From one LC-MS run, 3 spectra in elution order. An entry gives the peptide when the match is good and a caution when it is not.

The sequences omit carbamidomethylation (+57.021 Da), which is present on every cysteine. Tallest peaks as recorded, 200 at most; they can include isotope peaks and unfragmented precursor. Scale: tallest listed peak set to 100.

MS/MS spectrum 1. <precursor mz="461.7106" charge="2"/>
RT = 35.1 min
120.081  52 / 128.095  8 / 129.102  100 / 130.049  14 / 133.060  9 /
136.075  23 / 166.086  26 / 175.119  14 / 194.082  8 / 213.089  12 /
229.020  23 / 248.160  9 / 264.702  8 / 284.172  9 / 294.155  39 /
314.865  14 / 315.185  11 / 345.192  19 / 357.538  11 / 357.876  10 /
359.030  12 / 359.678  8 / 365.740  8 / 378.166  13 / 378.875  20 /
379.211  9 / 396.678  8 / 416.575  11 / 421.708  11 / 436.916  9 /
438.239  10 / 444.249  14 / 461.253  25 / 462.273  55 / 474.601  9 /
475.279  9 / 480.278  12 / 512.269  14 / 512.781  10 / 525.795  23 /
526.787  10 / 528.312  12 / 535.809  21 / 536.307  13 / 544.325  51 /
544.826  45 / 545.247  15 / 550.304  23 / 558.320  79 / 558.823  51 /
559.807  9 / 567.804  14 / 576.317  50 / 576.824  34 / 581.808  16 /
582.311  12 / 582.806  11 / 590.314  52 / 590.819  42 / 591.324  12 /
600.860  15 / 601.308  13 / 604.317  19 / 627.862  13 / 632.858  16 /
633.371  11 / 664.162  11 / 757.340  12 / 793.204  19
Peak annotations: no assignments
Candidate: unidentified
Measured neutral mass: 921.407 Da

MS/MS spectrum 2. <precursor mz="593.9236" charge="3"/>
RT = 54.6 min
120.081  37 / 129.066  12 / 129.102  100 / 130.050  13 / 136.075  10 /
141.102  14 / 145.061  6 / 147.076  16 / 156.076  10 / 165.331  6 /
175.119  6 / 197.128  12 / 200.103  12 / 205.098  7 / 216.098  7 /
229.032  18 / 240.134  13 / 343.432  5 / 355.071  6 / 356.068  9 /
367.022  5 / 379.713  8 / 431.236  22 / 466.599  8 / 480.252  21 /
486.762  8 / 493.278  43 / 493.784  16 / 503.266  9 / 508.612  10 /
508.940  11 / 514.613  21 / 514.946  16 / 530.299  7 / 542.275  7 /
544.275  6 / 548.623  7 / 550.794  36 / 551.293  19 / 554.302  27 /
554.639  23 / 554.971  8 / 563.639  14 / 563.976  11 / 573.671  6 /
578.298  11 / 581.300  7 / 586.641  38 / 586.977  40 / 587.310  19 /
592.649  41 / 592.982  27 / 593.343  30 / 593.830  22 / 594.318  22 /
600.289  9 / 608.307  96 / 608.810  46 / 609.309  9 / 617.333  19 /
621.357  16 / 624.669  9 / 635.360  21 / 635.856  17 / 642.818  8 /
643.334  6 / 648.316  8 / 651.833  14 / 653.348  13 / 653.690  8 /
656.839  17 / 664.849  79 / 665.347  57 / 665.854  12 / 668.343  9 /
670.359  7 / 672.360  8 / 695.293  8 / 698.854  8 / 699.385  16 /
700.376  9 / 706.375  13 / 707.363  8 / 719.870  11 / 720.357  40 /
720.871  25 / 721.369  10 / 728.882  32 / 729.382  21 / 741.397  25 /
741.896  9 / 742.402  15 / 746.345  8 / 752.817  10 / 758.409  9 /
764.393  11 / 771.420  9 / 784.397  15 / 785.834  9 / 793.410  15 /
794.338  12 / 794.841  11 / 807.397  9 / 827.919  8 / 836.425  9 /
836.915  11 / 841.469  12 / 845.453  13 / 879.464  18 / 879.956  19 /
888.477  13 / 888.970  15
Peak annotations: no assignments
Candidate: no peptide assigned
Measured neutral mass: 1778.749 Da

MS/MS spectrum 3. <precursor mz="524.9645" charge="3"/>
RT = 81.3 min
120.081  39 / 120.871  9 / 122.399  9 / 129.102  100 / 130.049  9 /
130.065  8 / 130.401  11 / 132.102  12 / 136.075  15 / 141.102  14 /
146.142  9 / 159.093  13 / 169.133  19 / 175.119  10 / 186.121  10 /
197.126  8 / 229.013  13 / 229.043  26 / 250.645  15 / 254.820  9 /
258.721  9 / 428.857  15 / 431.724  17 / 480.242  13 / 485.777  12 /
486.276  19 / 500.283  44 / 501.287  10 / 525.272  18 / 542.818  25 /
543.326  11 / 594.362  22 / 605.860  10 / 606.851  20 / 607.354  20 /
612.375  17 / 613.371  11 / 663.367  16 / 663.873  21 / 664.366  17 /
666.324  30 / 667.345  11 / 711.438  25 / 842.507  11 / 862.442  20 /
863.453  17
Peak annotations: 120.08 [immonium F] | 666.32 [y5+] | 711.44 [b7+] | 594.36 [b6-H2O+] | 862.44 [y7+] | 431.72 [y7++] | 612.38 [b6+] | 480.24 [y4+] | 159.09 [immonium W] | 130.05 [y1-H2O+] | 130.07 [y2-NH3++]
Candidate: KSLPVSVPVWGFKE
Conf.: strong
Matched intensity: 26%
Protein: Proline-rich AKT1 substrate 1 (AKT1S1, Q96B36)
Protein's organism: Homo sapiens
Measured neutral mass: 1571.872 Da

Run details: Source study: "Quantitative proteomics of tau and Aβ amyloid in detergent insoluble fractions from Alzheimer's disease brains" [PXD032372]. The sample is from Homo sapiens. Recorded for this sample: material: frontal cortex; clinical group: Alzheimer's disease. Digest: Lys-N. Data were collected with HCD fragmentation on Orbitrap Eclipse.